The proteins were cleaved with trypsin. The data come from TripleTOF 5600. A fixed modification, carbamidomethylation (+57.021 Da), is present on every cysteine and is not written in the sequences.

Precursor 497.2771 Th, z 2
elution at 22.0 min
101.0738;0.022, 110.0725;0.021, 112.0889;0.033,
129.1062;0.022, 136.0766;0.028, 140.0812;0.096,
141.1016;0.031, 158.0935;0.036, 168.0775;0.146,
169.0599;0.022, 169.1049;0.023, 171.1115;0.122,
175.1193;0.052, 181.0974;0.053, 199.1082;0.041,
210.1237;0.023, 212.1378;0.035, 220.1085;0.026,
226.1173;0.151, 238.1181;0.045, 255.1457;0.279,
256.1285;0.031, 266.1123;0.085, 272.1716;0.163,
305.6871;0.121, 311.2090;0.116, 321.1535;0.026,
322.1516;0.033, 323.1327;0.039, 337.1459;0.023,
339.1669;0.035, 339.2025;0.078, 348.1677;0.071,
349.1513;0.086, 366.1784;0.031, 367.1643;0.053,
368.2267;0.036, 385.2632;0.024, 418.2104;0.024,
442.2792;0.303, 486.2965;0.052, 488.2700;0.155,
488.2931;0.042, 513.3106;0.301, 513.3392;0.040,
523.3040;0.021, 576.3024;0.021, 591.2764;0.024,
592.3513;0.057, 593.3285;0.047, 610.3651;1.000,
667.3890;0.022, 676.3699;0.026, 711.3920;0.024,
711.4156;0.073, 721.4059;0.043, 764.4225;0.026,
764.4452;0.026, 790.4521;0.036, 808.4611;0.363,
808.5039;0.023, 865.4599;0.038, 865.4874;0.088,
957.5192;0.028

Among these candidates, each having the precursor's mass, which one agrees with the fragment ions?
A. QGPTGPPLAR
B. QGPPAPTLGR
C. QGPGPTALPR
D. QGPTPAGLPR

The answer is D. b and y ion matches: 6 for A, 4 for B, 6 for C and 9 for D.

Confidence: 99%
Fragment assignments: y1 +R (175.1193) | y2 +P (272.1716) | y4 +GL (442.2792) | y5 +A (513.3106) | y6 +P (610.3651) | y6^2 (305.6871) | y7 +T (711.4156) | y8 +P (808.4611) | y9 +G (865.4874) | y3-17 (368.2267) | y8-18 (790.4521) | b2-18 (168.0775) | b2-17 (169.0599) | b3-17 (266.1123) | b4-18 (366.1784) | b4-17 (367.1643) | a2 (158.0935) | a3 (255.1457) | precursor-18^2 (488.2700) | int(GL) (171.1115) | int(PT-18) (181.0974) | int(PT) (199.1082) | int(PAG) (226.1173) | int(GPT-18) (238.1181) | int(GPT) (256.1285) | int(PAGL) (339.2025)